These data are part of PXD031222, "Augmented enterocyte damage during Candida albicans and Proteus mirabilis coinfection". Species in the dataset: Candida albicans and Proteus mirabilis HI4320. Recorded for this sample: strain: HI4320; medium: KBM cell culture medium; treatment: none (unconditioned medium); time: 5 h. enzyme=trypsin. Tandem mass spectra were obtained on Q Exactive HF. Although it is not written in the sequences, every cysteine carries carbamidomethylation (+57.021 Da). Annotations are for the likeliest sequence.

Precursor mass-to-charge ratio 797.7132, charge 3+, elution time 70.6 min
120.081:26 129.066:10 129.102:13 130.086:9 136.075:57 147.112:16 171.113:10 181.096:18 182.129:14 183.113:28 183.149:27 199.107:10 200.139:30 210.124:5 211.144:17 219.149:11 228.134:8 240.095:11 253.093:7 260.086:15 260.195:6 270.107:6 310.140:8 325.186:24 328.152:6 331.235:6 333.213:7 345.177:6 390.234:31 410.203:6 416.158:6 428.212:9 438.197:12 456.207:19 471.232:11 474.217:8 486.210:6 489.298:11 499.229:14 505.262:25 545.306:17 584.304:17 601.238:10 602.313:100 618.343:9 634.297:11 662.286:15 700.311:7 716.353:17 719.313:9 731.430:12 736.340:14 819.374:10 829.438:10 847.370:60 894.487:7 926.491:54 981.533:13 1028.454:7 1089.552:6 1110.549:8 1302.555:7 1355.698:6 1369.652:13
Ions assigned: 120.081 immonium F; 129.102 y1-18; 130.086 y1-17; 136.075 immonium Y; 147.112 y1; 171.113 PT-28 internal; 181.096 PT-18 internal; 183.149 PL-28 internal; 199.107 PT internal; 200.139 LN-28 internal; 211.144 PL internal; 219.149 a2; 228.134 LN internal; 253.093 DH internal; 260.086 N[+0.9840]GS internal; 270.107 PN[+0.9840]G internal; 325.186 PLN internal; 333.213 y3; 390.234 y4; 416.158 DHY internal; 456.207 QPTE internal; 471.232 a4; 486.210 HYGQ internal; 499.229 b4; 505.262 y5; 584.304 y6-18; 602.313 y6; 634.297 a5; 662.286 b5; 716.353 y7; 719.313 b6; 819.374 a7; 829.438 y8; 847.370 b7; 926.491 y9; 1028.454 b9-17; 1089.552 y10
Best match: FVDHYGQPTEQYPLNPN[+0.9840]GSVK, probability 0.99
Calculated monoisotopic mass: 2390.1179 Da | Cleavages seen: 13 of 20 | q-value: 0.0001 | Source protein: Phosphoribosylformylglycinamidine synthase (purL, B4EZW3) | Residues: 1223-1243 | Precursor neutral mass: 2390.118 Da | Residues the ladder does not order: F1-H4, P8-Q11, S19-V20